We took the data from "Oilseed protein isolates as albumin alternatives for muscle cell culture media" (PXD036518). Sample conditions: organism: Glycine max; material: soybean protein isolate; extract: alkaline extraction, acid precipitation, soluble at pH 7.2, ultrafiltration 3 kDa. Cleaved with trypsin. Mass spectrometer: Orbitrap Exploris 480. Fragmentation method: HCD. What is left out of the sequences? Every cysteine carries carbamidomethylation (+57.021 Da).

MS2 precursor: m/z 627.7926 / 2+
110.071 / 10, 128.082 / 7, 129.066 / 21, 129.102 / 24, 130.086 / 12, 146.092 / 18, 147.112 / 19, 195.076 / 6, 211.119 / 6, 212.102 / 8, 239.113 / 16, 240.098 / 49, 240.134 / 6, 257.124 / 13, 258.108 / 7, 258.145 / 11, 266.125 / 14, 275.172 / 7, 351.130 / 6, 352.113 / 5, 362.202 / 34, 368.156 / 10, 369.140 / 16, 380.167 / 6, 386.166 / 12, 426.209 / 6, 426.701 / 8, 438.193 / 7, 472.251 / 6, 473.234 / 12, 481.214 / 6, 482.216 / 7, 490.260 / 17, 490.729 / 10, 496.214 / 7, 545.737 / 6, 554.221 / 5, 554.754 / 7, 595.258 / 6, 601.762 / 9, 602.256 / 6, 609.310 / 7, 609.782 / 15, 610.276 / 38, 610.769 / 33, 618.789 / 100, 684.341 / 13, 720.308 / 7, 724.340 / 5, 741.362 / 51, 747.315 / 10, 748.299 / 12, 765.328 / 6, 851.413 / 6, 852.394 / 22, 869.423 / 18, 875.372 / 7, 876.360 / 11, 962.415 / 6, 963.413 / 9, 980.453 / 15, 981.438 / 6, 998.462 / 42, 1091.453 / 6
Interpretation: QQEQGGHQSQK [secure]
Formula: C49H79N19O20; Theoretical neutral mass: 1253.5749 Da; Precursor mass error: -3.4 ppm; Bond coverage: 8 of 10; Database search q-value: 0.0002; Protein match: Glycinin G1 (GY1, P04776); Species: Glycine max; Order not shown by the fragments: G6-H7
Labelled peaks: immonium H (110.071), y1-H2O (129.102), y1-NH3 (130.086), y1 (147.112), b2-H2O (239.113), b2-NH3 (240.098), b2 (257.124), int QE (258.108), y2-NH3 (258.145), int HQ (266.125), y2 (275.172), y3 (362.202), b3-H2O (368.156), b3-NH3 (369.140), int QGGH (380.167), b3 (386.166), y8-H2O(2+) (426.209), y8-NH3(2+) (426.701), b8-H2O(2+) (438.193), y4-H2O (472.251), y4-NH3 (473.234), int HQSQ (481.214), y4 (490.260), y9-H2O(2+) (490.729), b4-H2O (496.214), b10-H2O(2+) (545.737), b5-NH3 (554.221), y10-H2O(2+) (554.754), y5-H2O (609.310), precursor-H2O(2+) (618.789), y6 (684.341), y7-NH3 (724.340), y7 (741.362), b7-H2O (747.315), b7-NH3 (748.299), b7 (765.328), y8-H2O (851.413), y8-NH3 (852.394), y8 (869.423), b8-H2O (875.372), b8-NH3 (876.360), b9-H2O (962.415), y9-H2O (980.453), y9-NH3 (981.438), y9 (998.462), b10-NH3 (1091.453)